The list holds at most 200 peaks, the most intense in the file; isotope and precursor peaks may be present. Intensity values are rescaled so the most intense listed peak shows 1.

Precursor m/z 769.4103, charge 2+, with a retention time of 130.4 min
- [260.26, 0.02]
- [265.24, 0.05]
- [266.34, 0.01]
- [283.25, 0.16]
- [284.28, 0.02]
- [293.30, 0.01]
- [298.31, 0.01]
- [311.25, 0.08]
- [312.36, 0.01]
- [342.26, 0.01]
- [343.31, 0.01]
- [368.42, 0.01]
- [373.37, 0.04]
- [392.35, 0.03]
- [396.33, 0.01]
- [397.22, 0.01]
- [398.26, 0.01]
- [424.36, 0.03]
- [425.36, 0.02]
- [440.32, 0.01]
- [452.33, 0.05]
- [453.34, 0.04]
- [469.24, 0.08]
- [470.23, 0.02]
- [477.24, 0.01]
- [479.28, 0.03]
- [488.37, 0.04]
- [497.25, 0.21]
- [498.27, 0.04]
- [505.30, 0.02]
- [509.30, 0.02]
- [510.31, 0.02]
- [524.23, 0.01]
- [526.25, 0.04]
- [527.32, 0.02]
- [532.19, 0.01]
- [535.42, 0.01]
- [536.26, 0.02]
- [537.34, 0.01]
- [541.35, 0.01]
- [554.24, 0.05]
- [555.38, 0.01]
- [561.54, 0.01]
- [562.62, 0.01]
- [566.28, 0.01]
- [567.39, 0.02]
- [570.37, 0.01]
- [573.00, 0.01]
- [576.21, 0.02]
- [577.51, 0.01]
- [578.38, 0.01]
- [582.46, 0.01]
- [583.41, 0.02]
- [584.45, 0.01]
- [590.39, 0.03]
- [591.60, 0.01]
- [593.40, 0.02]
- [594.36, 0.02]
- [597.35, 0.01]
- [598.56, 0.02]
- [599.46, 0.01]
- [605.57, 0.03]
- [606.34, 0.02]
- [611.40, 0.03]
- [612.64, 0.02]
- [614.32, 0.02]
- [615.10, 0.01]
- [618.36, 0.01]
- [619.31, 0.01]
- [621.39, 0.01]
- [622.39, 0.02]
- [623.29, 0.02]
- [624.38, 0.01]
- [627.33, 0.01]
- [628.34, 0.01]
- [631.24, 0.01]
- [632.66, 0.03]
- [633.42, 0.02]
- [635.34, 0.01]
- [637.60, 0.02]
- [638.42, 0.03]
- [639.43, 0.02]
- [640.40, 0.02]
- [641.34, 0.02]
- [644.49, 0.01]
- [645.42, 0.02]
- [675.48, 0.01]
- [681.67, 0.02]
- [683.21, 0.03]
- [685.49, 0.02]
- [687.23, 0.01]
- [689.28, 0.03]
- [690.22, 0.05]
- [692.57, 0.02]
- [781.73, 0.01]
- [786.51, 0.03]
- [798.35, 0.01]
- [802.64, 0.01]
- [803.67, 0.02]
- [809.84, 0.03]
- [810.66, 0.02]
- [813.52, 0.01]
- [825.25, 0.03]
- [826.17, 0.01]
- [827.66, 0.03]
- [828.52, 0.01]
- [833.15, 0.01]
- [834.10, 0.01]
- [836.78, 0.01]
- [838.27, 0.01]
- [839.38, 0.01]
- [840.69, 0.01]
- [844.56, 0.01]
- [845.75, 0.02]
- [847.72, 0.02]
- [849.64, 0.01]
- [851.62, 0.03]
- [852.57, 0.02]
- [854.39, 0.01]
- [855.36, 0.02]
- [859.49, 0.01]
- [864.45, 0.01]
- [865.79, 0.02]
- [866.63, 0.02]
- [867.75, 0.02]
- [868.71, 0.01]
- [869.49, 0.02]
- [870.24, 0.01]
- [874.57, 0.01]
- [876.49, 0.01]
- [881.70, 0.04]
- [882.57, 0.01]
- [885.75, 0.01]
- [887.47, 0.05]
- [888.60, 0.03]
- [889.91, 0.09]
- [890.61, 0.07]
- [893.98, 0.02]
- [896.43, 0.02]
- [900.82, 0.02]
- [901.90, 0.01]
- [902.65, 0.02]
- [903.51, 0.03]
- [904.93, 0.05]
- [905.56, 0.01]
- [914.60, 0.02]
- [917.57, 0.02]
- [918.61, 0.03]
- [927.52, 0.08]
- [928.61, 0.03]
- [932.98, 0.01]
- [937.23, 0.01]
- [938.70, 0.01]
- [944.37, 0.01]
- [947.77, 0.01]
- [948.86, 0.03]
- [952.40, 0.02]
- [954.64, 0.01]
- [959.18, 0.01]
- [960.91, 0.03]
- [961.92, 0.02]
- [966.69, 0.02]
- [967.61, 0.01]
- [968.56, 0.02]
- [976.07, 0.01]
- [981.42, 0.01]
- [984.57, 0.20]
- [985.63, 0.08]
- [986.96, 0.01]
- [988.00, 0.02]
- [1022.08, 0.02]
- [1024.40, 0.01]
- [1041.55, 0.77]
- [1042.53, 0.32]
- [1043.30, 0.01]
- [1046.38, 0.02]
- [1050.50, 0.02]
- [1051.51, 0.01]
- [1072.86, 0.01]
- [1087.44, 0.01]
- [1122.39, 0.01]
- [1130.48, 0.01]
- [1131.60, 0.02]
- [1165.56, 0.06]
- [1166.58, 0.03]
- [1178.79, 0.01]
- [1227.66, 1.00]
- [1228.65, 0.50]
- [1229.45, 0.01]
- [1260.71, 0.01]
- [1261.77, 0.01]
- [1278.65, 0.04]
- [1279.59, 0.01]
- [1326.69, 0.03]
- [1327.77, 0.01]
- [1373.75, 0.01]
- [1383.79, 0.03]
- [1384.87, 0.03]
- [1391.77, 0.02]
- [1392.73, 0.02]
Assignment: GPGVWGGYIYDILK
Confidence in the match: 99%
Mods: none; Monoisotopic mass: 1536.7977 Da; Mass error: +5.4 ppm; Share of listed intensity explained: 59%; Cleavages seen: 11 of 13; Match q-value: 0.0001; Protein match: Sugar ABC transporter substrate-binding protein (B9G79_08760, A0A1Z3N887); Position in protein: 380-393; Species: Bdellovibrio bacteriovorus; Residues whose order the peaks leave open: G1-P2, Y8-I9
Ions assigned: a4+ 283.25, b4+ 311.25, y3+ 373.37, a5+ 469.24, b5-H2O+ 479.28, y4+ 488.37, b5+ 497.25, b5+ M+1 498.27, a6+ 526.25, b6+ 554.24, b6+ M+1 555.38, b7-H2O+ 593.40, b7+ 611.40, y10++ 614.32, b9-H2O+ 869.49, b9+ 887.47, b9+ M+1 888.60, y7+ 927.52, y7+ M+1 928.61, y8+ 984.57, y8+ M+1 985.63, y9+ 1041.55, y9+ M+1 1042.53, b10+ 1050.50, b10+ M+1 1051.51, b11+ 1165.56, b11+ M+1 1166.58, y10+ 1227.66, y10+ M+1 1228.65, b12+ 1278.65, b12+ M+1 1279.59, y11+ 1326.69, y11+ M+1 1327.77, y12+ 1383.79, y12+ M+1 1384.87, b13+ 1391.77, b13+ M+1 1392.73

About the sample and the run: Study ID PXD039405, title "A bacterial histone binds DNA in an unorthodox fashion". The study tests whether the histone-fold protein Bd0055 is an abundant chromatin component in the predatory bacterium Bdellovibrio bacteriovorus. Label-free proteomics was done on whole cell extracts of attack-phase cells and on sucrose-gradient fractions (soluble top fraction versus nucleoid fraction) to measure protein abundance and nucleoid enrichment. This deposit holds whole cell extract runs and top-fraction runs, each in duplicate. Experimental condition: organism: Bdellovibrio bacteriovorus; material: cells; extract: sucrose gradient top fraction (soluble cytosolic proteins); method: LTQ Orbitrap Velos, CID, 120 min stepped gradient. The protease here was trypsin. Fragmentation technique: CID. Fragment tolerance: 0.5 m/z.